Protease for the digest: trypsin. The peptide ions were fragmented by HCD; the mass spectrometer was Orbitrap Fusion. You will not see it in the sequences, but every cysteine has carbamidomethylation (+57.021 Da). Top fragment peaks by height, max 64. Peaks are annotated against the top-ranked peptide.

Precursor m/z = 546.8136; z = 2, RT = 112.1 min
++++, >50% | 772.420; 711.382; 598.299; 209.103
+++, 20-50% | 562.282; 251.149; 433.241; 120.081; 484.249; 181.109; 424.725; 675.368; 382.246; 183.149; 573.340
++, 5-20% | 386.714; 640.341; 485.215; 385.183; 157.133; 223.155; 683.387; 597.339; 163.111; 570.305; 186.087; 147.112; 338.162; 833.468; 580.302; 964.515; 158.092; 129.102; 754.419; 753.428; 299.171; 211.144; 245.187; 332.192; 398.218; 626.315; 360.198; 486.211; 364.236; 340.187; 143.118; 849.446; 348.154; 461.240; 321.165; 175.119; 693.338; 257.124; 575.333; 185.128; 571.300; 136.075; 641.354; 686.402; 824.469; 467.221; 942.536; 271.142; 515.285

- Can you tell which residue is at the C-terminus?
  It is leucine or isoleucine (L/I).

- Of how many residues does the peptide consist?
  Residues: 9.

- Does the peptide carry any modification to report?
  No modifications to list.

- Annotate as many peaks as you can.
  F immonium (120.081), a2 (181.109), b2 (209.103), y2 (245.187), b3-H2O (338.162), internal AFE (348.154), y3-H2O (364.236), y3 (382.246), b7++ (424.725), internal AFEI (461.240), b4 (485.215), a5 (570.305), b5 (598.299), a6 (683.387), b6 (711.382)

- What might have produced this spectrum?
  1. HAFEIIHLL	98%

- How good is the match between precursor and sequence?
  The m/z calculates to 546.8137, so the error is -0.1 ppm.

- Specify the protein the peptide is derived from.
  Small ribosomal subunit protein uS7 (RPS5, P46782), residues 95 to 103.

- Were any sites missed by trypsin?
  Missed sites: 0.

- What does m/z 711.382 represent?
  You are looking at b6 at m/z 711.382, which corresponds to the first 6 residues (HAFEII), charge 1+.